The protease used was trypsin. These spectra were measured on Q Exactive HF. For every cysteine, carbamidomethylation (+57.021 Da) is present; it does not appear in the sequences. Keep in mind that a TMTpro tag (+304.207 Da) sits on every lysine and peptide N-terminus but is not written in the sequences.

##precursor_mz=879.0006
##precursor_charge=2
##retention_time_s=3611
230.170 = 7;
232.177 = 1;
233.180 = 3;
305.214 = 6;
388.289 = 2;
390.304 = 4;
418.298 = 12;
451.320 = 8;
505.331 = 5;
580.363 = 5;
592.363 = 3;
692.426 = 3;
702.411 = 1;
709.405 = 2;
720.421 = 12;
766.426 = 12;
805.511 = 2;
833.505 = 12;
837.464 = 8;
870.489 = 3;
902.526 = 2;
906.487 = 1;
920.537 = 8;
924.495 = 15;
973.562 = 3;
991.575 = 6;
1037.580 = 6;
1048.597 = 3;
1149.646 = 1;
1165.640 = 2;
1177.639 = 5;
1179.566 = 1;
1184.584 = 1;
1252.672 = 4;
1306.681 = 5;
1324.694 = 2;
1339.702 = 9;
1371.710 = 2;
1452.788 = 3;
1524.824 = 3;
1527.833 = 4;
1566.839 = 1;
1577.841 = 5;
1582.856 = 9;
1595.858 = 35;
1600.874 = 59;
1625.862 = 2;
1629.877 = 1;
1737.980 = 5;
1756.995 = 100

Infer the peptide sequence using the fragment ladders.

The neutral mass of the precursor (m/z 879.0006, 2+) is 1755.987 Da.

Stepping through the y ions from the C-terminus, beginning from water plus a proton (19.018):
y1 451.320: +432.302 = K(+304.21)
y2 580.363: +129.043 = E
y3 709.405: +129.042 = E
y4 766.426: +57.021 = G
y5 837.464: +71.038 = A
y6 924.495: +87.031 = S
y7 1037.580: +113.085 = L/I
y8 1165.640: +128.060 = Q
y9 1252.672: +87.032 = S
y10 1339.702: +87.030 = S
Last y -> MH+ (whole peptide): 417.29 = L/I with the terminal +304.21

b ladder from the N-terminus, baseline proton = 1.007:
b1 418.298: +417.291 = L/I with the terminal +304.21
b2 505.331: +87.033 = S
b3 592.363: +87.032 = S
b4 720.421: +128.058 = Q
b5 833.505: +113.084 = L/I
b6 920.537: +87.032 = S
b7 991.575: +71.038 = A
b8 1048.597: +57.022 = G
b9 1177.639: +129.042 = E
b10 1306.681: +129.042 = E
Whole peptide (MH+, less water) minus the last b ion: 432.30 = K(+304.21)

The matched peptide reads LSSQLSAGEEK and has a calculated mass of 1755.986 Da. The ladders do not distinguish L from I.

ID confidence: 99%
Ions assigned:
305.214	whole tag
390.304	a1
418.298	b1
451.320	y1
505.331	b2
580.363	y2
592.363	b3
692.426	a4
702.411	b4-H2O
709.405	y3
720.421	b4
766.426	y4
805.511	a5
833.505	b5
837.464	y5
870.489	precursor-NH3++
902.526	b6-H2O
906.487	y6-H2O
920.537	b6
924.495	y6
973.562	b7-H2O
991.575	b7
1037.580	y7
1048.597	b8
1149.646	a9
1165.640	y8
1177.639	b9
1252.672	y9
1306.681	b10
1339.702	y10
1756.995	precursor